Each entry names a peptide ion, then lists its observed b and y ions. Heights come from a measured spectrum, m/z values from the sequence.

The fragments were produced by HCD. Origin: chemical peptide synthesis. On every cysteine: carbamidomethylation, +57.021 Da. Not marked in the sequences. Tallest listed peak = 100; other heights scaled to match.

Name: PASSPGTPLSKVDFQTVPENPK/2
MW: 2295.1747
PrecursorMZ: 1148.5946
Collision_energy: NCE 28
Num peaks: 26
244.166 12 y2
256.129 5 b3
343.161 9 b4
358.208 9 y3
584.304 100 y5
598.283 10 b7
683.372 5 y6
784.420 7 y7
849.957 8 y15^2
895.452 5 b10
912.479 6 y8
977.518 47 y18^2
1021.034 12 y19^2
1023.547 4 b11
1027.016 4 b20^2
1059.547 15 y9
1064.550 8 y20^2
1122.615 5 b12
1174.574 9 y10
1237.642 12 b13
1273.642 5 y11
1401.737 6 y12
1488.769 5 y13
1613.817 4 b16
1698.906 29 y15
1712.885 34 b17

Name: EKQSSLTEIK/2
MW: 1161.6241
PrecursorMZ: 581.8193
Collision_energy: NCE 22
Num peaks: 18
147.113 19 y1
258.145 17 b2
260.197 43 y2
386.203 29 b3
389.239 5 y3
452.225 2 b8^2
453.251 6 y8^2
473.235 4 b4
490.287 15 y4
517.298 42 y9^2
603.371 9 y5
673.352 2 b6
690.403 16 y6
774.399 2 b7
777.435 63 y7
903.442 23 b8
905.494 100 y8
1016.526 12 b9

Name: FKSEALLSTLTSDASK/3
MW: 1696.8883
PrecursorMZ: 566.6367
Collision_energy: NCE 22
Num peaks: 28
147.113 1 y1
234.145 3 y2
276.171 5 b2
304.648 4 y6^2
305.182 3 y3
338.687 4 b6^2
361.190 9 y7^2
395.229 19 b7^2
411.714 8 y8^2
420.209 6 y4
438.745 8 b8^2
455.230 12 y9^2
489.269 5 b9^2
507.241 27 y5
511.772 5 y10^2
545.811 6 b10^2
563.282 6 b5
596.335 6 b11^2
608.289 100 y6
676.366 43 b6
721.373 35 y7
789.451 22 b7
822.420 17 y8
876.483 8 b8
909.452 27 y9
977.530 12 b9
1022.536 2 y10
1090.614 1 b10

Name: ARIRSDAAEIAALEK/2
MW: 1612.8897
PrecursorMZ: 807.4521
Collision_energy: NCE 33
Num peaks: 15
147.113 24 y1
276.155 17 y2
389.239 15 y3
460.277 21 y4
485.757 30 b9^2
531.314 11 y5
542.299 33 b10^2
577.817 77 b11^2
613.336 100 b12^2
644.398 7 y6
669.878 60 b13^2
699.390 22 b6
734.399 90 b14^2
915.515 19 y9
970.506 9 b9

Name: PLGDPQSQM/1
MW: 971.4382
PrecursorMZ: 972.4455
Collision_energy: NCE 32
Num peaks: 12
211.144 6 b2
268.166 6 b3
278.117 5 y2
365.149 10 y3
383.193 70 b4
480.245 5 b5
493.208 2 y4
590.260 100 y5
608.304 14 b6
695.336 15 b7
705.287 4 y6
823.394 15 b8

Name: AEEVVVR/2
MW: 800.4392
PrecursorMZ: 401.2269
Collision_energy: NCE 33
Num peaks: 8
175.119 100 y1
201.087 17 b2
274.187 11 y2
330.130 4 b3
373.256 18 y3
472.324 20 y4
601.367 41 y5
730.409 5 y6

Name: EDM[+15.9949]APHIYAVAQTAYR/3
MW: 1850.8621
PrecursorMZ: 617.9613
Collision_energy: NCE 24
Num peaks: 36
175.119 5 y1
245.077 5 b2
255.637 5 y4^2
319.666 9 y5^2
338.182 12 y2
349.134 2 b6^2
355.185 13 y6^2
392.112 4 b3
404.719 6 y7^2
405.676 6 b7^2
409.219 25 y3
463.149 1 b4
487.208 4 b8^2
510.267 75 y4
521.769 1 y9^2
522.726 16 b9^2
572.261 13 b10^2
607.779 5 b11^2
638.326 85 y5
646.841 8 y11^2
671.808 2 b12^2
695.367 25 y12^2
697.261 6 b6
709.363 100 y6
730.886 16 y13^2
804.404 23 y14^2
808.431 19 y7
810.345 3 b7
861.917 11 y15^2
879.468 16 y8
973.408 3 b8
1042.532 14 y9
1044.446 21 b9
1143.514 12 b10
1155.616 2 y10
1214.551 5 b11

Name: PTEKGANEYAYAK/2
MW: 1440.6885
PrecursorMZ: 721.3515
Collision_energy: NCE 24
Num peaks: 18
147.113 12 y1
218.150 22 y2
328.150 30 b3
381.213 18 y3
456.245 40 b4
531.249 18 b10^2
557.780 17 y10^2
612.780 18 b11^2
615.314 15 y5
622.301 42 y11^2
672.825 36 y12^2
827.389 12 b8
858.399 15 y7
986.458 100 y9
1061.490 22 b10
1114.553 35 y10
1224.553 29 b11
1295.590 18 b12

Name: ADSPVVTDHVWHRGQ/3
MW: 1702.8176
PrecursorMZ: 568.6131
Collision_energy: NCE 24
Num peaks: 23
147.076 4 y1
187.071 27 b2
274.103 16 b3
342.172 2 y5^2
360.199 2 y3
371.156 1 b4
391.706 3 y6^2
460.236 11 y7^2
470.225 2 b5
497.258 5 y4
517.749 4 y8^2
568.273 56 y9^2
569.293 16 b6
617.807 54 y10^2
667.342 51 y11^2
672.820 2 b12^2
683.337 12 y5
715.868 100 y12^2
750.871 2 b13^2
759.384 62 y13^2
782.406 2 y6
816.898 17 y14^2
919.465 2 y7

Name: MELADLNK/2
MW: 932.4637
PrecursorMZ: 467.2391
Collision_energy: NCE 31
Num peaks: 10
147.113 11 y1
261.090 94 b2
261.156 52 y2
337.198 1 y6^2
374.174 9 b3
374.240 30 y3
489.267 28 y4
560.304 54 y5
673.388 100 y6
802.430 43 y7

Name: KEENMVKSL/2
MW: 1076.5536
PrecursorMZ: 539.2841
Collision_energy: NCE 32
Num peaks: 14
132.102 32 y1
219.134 74 y2
258.145 11 b2
347.229 59 y3
387.187 9 b3
446.297 15 y4
473.737 36 b8^2
501.230 11 b4
632.271 32 b5
691.381 8 y6
731.339 100 b6
820.423 21 y7
859.434 34 b7
949.466 28 y8